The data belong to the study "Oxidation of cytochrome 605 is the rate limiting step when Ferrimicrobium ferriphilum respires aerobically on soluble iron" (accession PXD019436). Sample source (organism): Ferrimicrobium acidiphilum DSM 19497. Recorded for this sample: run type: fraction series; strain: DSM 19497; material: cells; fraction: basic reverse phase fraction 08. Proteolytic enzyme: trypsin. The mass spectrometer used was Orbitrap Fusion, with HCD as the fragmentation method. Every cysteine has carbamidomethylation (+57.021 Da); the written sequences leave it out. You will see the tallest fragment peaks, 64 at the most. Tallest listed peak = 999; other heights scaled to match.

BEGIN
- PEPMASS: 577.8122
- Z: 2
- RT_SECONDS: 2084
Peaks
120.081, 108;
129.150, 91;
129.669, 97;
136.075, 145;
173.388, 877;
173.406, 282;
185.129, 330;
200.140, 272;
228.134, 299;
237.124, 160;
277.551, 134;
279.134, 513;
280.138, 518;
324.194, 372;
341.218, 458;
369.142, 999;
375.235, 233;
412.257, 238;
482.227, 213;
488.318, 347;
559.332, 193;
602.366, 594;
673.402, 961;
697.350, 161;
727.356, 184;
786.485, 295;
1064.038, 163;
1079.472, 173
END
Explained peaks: 369.14 is b3, 375.24 is y3, 412.26 is internal-LANI, 482.23 is b4, 488.32 is y4, 602.37 is y5, 673.40 is y6, 786.49 is y7
Sequence: [-17.0265]-QEQLANIVTR (prob. 0.99)
Calculated monoisotopic mass: 1153.6091 Da; Mass error: +0.6 ppm; Explained intensity: 41%; Source protein: Cell wall synthesis protein Wag31 (divIVA, A0A0D8FTM7); Position in protein: 146-155; Precursor neutral mass: 1153.610 Da